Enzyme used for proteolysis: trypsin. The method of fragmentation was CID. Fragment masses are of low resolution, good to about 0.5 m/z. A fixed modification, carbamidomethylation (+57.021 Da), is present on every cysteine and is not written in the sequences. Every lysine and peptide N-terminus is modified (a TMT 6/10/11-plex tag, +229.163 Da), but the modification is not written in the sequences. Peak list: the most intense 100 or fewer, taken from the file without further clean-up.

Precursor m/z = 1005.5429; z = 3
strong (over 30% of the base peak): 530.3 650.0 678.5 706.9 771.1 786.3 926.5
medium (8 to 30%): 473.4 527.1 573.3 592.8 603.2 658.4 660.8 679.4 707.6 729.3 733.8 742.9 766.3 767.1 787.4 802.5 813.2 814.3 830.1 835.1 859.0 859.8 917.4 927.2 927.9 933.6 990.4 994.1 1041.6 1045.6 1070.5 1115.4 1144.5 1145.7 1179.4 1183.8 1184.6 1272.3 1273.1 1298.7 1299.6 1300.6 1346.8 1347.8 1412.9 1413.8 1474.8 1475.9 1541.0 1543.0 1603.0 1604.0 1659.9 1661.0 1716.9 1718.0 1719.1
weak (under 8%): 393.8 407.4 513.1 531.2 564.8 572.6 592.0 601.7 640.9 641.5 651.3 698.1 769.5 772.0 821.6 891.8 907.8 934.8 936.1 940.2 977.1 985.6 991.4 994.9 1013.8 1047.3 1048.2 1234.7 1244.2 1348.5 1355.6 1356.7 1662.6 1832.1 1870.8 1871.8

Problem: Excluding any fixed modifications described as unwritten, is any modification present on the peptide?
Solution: No, there is none to report.

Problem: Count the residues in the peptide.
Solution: Residue count: 27.

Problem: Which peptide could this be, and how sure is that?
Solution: VCNPIISGLYQGAGGPGPGGFGAQGPK
Certainty: probable, 90%

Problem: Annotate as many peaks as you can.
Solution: y2 473.4; y3 530.3; y4 658.4; y5 729.3; y6 786.3; y6^2 393.8; y7 933.6; y8 990.4; y10 1144.5; y12 1298.7; y12^2 650.0; y13 1355.6; y13^2 678.5; y14 1412.9; y14^2 706.9; y15^2 742.9; y16^2 771.1; y17^2 835.1; y18 1832.1; b3 603.2; b6 926.5; b8 1070.5; b9 1183.8; b10 1346.8; b11 1474.8; b13 1603.0; b14 1659.9; b15 1716.9; b15^2 859.0; b17 1870.8; b17^2 936.1; b20^2 1041.6; b21^2 1115.4; b23^2 1179.4; y6-17 769.5; b14-18^2 821.6; b17-18^2 927.2; a7 985.6; y3 iso1 531.2; y6 iso1 787.4; y8 iso1 991.4; y10 iso1 1145.7; b9 iso1 1184.6; b10 iso1 1347.8; y14 iso1 1413.8; b11 iso1 1475.9; b13 iso1 1604.0